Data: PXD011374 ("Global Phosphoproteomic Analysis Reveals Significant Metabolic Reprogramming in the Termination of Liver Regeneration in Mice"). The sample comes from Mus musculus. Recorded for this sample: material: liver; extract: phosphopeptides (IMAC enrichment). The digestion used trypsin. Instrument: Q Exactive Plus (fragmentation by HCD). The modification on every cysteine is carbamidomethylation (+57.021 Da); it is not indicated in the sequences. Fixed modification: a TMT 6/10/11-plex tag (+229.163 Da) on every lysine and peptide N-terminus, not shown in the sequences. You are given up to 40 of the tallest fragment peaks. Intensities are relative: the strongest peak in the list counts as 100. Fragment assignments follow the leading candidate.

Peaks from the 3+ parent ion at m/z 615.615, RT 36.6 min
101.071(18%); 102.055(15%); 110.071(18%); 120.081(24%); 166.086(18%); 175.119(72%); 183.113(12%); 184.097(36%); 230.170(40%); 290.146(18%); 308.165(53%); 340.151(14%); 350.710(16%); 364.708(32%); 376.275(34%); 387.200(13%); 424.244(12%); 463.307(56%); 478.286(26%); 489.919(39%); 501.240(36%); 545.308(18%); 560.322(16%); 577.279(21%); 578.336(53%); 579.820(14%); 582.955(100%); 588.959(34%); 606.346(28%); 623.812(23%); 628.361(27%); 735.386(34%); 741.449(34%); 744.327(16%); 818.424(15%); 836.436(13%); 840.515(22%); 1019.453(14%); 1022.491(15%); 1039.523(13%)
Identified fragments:
m/z 175.119: y1 +R
m/z 290.146: y2 +D
m/z 387.200: y3 +P
m/z 501.240: y4 +N
m/z 744.327: y6 +QD
m/z 1019.453: y8 +FQ
m/z 308.165: b3-98^2+
m/z 364.708: b4-98^2+
m/z 623.812: b8-98^2+
m/z 582.955: p-98^3+
m/z 101.071: Q immonium
m/z 120.081: F immonium
m/z 230.170: cleaved tag
First choice: RCS[Phospho]IFQQDNPDR (confidence 0.99)
Modifications: phosphorylation on S3; Monoisotopic mass: 1843.8239 Da; Bonds covered: 6 of 11; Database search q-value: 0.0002; Protein: C-C chemokine receptor type 5 (Ccr5, P51682); Protein positions: 325-336